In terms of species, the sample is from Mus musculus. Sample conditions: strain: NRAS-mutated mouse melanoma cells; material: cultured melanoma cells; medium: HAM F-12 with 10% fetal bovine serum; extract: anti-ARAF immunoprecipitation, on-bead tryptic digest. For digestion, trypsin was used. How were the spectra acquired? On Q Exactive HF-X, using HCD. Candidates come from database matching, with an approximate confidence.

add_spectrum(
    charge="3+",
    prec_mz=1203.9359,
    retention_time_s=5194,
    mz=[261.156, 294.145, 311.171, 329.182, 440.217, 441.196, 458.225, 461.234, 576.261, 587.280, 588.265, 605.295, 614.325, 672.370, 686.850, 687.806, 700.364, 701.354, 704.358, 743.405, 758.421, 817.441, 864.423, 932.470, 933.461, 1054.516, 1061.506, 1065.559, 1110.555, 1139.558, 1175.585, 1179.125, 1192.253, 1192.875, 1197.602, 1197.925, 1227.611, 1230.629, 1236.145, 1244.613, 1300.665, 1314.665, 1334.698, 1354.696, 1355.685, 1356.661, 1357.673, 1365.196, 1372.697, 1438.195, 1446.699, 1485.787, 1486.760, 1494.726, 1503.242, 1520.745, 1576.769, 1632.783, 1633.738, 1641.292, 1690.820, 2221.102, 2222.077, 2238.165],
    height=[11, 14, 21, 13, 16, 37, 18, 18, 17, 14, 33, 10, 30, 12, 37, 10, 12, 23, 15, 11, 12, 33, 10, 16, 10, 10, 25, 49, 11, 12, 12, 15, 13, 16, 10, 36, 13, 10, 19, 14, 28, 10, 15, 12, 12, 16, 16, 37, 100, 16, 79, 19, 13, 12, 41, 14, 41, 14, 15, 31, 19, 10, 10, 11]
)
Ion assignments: 261.16 (y2), 311.17 (b3-H2O), 329.18 (b3), 440.22 (b4-H2O), 441.20 (b4-NH3), 458.23 (b4), 461.23 (y4), 576.26 (y5), 587.28 (b5-H2O), 588.27 (b5-NH3), 605.30 (b5), 686.85 (y12++), 700.36 (b6-H2O), 701.35 (b6-NH3), 704.36 (y6), 743.41 (y13++), 758.42 (internal PRDLYL), 817.44 (y7), 864.42 (b7-NH3), 932.47 (y8), 1054.52 (b18-NH3++), 1061.51 (y9), 1065.56 (y18++), 1110.56 (b19-H2O++), 1179.13 (y21++), 1197.93 (precursor-H2O+++), 1236.15 (y22++), 1300.67 (y23++), 1354.70 (y12-H2O), 1355.69 (y12-NH3), 1356.66 (y24-NH3++), 1365.20 (y24++), 1372.70 (y12), 1438.20 (y25-NH3++), 1446.70 (y25++), 1485.79 (y13), 1494.73 (y26-NH3++), 1503.24 (y26++), 1632.78 (y28-NH3++), 2221.10 (b19-NH3)
Rank 1: QTVEFLYEENGGIPRDLYLPTIEDIKDEANK
Probability correct: 99%
PTMs: none
Calculated monoisotopic mass: 3608.7886 Da
Mass error: -0.8 ppm
Explained intensity: 72%
Bond coverage: 18 of 30
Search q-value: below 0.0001
Protein: HECT domain E3 ubiquitin protein ligase 4 (Hectd4, E9Q2E4)
Neutral mass: 3608.786 Da
Order taken from the database: Q1-V3, G11-I13, P14-Y18, P20-I22, E28-A29, N30-K31